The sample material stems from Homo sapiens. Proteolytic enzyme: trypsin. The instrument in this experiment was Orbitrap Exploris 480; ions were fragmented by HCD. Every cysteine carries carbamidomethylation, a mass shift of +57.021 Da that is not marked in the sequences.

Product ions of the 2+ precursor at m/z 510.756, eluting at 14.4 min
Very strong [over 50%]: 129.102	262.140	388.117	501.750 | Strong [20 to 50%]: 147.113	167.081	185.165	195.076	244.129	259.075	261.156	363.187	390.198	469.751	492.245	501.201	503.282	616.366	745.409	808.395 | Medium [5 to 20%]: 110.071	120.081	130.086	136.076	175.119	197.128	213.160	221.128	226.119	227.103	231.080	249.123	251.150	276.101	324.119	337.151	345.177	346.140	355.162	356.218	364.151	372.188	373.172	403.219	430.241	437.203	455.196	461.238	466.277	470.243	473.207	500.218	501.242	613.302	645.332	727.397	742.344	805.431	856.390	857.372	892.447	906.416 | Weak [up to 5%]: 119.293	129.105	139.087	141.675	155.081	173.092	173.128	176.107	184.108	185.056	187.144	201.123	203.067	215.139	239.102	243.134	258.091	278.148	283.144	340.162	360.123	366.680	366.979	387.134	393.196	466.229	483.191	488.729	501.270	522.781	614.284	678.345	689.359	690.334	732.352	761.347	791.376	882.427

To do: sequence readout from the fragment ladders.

Precursor (2+) at m/z 510.756: neutral mass 1019.497 Da.

The y series goes from the C-terminus, and its starting value is water plus a proton (19.018):
y1 147.113: +128.095 = K
y2 261.156: +114.043 = N
y3 390.198: +129.042 = E
y4 503.282: +113.084 = L/I
y5 616.366: +113.084 = L/I
y6 745.409: +129.043 = E
y7 892.447: +147.038 = M(+15.99)
Delta (MH+ - last y): 128.06 = Q

Matched to QM[Oxidation]ELLENK, 1019.496 Da calc. Telling L from I takes more than these masses.

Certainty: 99%
Peak identities:
y1-H2O	129.102
y1-NH3	130.086
y1	147.113
int. EL-CO	215.139
int. EL	243.134
y2-NH3	244.129
b2-H2O	258.091
b2-NH3	259.075
y2	261.156
b2	276.101
int. ELL	356.218
y3-H2O	372.188
y3-NH3	373.172
b3-H2O	387.134
b3-NH3	388.117
y3	390.198
b4-H2O	500.218
b4-NH3	501.201
p-H2O++	501.750
y4	503.282
b5-H2O	613.302
b5-NH3	614.284
y5	616.366
y6-H2O	727.397
b6-H2O	742.344
y6	745.409
b7-H2O	856.390
b7-NH3	857.372
y7	892.447